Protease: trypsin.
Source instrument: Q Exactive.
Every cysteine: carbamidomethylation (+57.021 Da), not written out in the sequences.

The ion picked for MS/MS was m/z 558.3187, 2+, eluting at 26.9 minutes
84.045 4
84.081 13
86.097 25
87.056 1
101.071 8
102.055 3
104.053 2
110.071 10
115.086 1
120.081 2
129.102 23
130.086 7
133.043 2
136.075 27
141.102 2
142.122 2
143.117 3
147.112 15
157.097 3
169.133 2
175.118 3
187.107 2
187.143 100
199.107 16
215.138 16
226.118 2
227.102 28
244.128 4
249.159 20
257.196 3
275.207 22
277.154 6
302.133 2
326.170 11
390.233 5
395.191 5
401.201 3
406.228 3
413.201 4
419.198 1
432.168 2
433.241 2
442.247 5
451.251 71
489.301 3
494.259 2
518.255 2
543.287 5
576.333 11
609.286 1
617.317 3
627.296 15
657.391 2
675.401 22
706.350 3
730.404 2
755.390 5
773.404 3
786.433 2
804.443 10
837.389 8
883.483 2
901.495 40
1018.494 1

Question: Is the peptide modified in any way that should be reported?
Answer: The answer is no.

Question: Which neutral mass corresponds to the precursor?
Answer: 1114.623 Da, from (m/z − 1.00728) × 2.

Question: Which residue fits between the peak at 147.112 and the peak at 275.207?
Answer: A residue mass of 128.095, that of lysine (K), matches the observed gap of 128.095.

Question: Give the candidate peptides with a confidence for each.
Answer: TIPEVSVDKK (confidence 99%)

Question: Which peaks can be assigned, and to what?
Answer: a2 = 187.143, y8^2+ = 451.251, y8 = 901.495, internal PE = 227.102, imm. L/I = 86.097, y1-18 = 129.102, y2 = 275.207, y6 = 675.401, b2 = 215.138, internal PE-28 = 199.107, internal PEVSVD = 627.296, y1 = 147.112, imm. K-17 = 84.081, y5 = 576.333, internal PEV = 326.170, y7 = 804.443, y1-17 = 130.086, y8-18^2+ = 442.247, y3 = 390.233, internal DK = 244.128, imm. E-18 = 84.045, internal PEVS = 413.201, imm. E = 102.055, internal VSVD = 401.201, y2-18 = 257.196, y4 = 489.301, y7-18 = 786.433, internal VS = 187.107, y8-18 = 883.483, internal SVD = 302.133, y6-18 = 657.391